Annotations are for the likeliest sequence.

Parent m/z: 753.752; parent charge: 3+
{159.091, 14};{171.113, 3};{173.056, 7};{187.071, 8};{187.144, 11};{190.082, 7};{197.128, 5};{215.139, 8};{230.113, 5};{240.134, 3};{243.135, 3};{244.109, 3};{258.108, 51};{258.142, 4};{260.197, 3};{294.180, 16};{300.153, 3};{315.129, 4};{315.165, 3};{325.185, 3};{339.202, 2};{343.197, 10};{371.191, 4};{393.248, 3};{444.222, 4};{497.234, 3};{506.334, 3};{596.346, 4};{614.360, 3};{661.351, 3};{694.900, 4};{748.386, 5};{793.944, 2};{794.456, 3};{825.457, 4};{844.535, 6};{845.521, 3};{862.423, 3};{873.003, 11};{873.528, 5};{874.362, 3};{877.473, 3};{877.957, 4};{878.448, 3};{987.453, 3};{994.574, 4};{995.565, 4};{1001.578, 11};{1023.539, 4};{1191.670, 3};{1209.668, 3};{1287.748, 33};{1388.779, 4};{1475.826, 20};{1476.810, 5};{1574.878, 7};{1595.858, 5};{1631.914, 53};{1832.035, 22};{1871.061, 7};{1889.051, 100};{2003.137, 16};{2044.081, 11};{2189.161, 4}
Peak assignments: 294.180 is y2 +FK; 393.248 is y3 +V; 197.128 is y3 2+; 506.334 is y4 +L; 844.535 is y7 +PIQ; 1287.748 is y10 +PW[+31.9898]K; 1388.779 is y11 +T; 694.900 is y11 2+; 1475.826 is y12 +S; 1574.878 is y13 +V; 1631.914 is y14 +G; 873.003 is y15 2+ +I; 1832.035 is y16 +S; 1889.051 is y17 +G; 1001.578 is y18 2+ +I; 258.108 is b3 +AGE; 371.191 is b4 +I; 1871.061 is y17-H2O; 497.234 is b6-H2O; 748.386 is b15-NH3 2+; 230.113 is a3; 343.197 is a4; 171.113 is IG internal; 187.071 is GE internal; 215.139 is EI-CO internal; 243.135 is EI internal; 300.153 is GEI internal; 315.165 is GSIG internal; 339.202 is PIQ internal; 444.222 is PW[+31.9898]K internal; 159.091 is immonium W
Proposed peptide: AGEIGSIGVSTPW[+31.9898]KPIQLVFK
Conf.: fairly confident, 90%
Modifications: dioxidation on W13; Matched intensity: 74%; Bond coverage: 13 of 20

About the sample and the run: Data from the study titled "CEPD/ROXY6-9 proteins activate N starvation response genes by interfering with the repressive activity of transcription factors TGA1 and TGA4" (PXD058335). The sample was taken from Arabidopsis thaliana. Experimental condition: strain: Col-0; material: root; treatment: biotin 150 µM, 1 h; extract: streptavidin pull-down of biotinylated proteins. Enzymatic digestion was performed using trypsin. The measurements were made on Q Exactive HF. Fragment m/z values are singly charged equivalents where a charge could be assigned, and as recorded otherwise.